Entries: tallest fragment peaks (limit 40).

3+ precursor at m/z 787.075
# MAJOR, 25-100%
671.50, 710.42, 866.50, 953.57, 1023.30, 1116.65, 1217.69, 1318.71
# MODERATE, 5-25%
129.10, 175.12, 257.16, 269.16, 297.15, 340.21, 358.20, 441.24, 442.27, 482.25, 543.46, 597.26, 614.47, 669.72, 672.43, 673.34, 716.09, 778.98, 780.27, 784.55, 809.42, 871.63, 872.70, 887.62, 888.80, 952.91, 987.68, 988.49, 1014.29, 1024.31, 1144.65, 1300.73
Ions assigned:
- b2, 129.10
- y1, 175.12
- y4, 442.27
- y5, 543.46
- y6, 614.47
- y7, 671.50
- y15++, 716.09
- y8, 784.55
- y9, 871.63
- y9 13C, 872.70
- y18++, 887.62
- y20++, 987.68
- y21-H2O++, 1014.29
- y21++, 1023.30
Best candidate: GASVAAETLESGKDATSLGATPGLR [confident, 99%]
Formula: C98H167N29O38; Calculated monoisotopic mass: 2358.2027 Da; Explained intensity: 28%; Backbone bonds with an ion: 12 of 24; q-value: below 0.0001; Protein match: Selenide, water dikinase (TGME49_280560, A0A125YUJ3); Position in protein: 777-801; Neutral mass: 2358.203 Da

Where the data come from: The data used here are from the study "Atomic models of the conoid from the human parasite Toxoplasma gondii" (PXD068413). Source species: Toxoplasma gondii. Proteins were subjected to digestion with trypsin. Measurements were performed with Orbitrap Eclipse as the instrument. The fragment scans are low resolution (about ±0.5 m/z).